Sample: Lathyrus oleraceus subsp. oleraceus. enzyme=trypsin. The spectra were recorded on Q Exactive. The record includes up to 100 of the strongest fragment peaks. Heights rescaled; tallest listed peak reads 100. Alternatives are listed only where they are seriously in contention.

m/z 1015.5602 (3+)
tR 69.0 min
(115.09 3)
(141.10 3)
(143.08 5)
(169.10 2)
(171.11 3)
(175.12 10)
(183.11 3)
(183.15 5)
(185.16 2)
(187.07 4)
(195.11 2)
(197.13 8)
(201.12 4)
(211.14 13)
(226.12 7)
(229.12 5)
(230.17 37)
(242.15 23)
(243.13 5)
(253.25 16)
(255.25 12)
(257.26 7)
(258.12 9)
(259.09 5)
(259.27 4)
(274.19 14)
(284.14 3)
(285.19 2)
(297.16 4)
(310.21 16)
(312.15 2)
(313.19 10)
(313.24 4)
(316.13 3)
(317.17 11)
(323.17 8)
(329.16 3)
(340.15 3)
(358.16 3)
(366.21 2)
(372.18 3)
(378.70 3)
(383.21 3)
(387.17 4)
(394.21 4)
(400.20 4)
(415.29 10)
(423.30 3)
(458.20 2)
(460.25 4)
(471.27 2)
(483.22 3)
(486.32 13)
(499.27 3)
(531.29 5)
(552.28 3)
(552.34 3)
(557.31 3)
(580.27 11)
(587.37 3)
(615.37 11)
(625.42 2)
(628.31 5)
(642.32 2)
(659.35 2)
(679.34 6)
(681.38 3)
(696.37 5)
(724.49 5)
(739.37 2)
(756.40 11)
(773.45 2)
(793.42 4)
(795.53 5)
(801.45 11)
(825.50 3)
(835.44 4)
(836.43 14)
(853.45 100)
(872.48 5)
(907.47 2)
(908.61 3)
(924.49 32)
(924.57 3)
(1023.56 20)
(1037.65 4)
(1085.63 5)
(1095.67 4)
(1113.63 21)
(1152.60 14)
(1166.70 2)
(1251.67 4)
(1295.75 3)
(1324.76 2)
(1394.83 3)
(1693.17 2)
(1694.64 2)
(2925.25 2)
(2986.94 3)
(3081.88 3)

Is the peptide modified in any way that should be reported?
Yes, list a TMT 6/10/11-plex tag on K9.

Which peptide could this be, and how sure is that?
- AAVAWEAGK(tmt)PLVIEEVEVAPPQAGEVR, 0.99

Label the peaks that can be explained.
175.12  y1
274.19  y2
460.25  y4
531.29  y5
659.35  y6
756.40  y7
378.70  y7^2
853.45  y8
924.49  y9
1023.56  y10
1152.60  y11
1251.67  y12
143.08  b2
242.15  b3
313.19  b4
499.27  b5
628.31  b6
1113.63  b9
557.31  b9^2
642.32  y6-NH3
739.37  y7-NH3
835.44  y8-H2O
836.43  y8-NH3
115.09  a2
285.19  a4
471.27  a5
1085.63  a9
141.10  internal AP-CO
169.10  internal AP
171.11  internal AV
183.15  internal PL-CO
195.11  internal PP
201.12  internal EV-CO
211.14  internal PL
226.12  internal PQ
229.12  internal EV
243.13  internal IE
258.12  internal AW
259.09  internal EE
297.16  internal PQA
310.21  internal PLV
316.13  internal WE
323.17  internal PPQ
340.15  internal EEV-H2O
358.16  internal EEV
372.18  internal IEE
387.17  internal AWE
394.21  internal APPQ
415.29  internal GK(tmt)
423.30  internal PLVI
458.20  internal AWEA
483.22  internal PQAGE
486.32  internal AGK(tmt)
552.34  internal PLVIE
580.27  internal PPQAGE
615.37  internal EAGK(tmt)
625.42  internal GK(tmt)PL
681.38  internal PLVIEE
230.17  cleaved tag

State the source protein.
Alcohol dehydrogenase 1 (P12886, Pisum sativum), residues 13 to 39 (not unique: other genes encoding it, 5).

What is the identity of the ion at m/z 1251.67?
m/z 1251.67 represents y12, namely the last 12 residues (VEVAPPQAGEVR), charge 1+.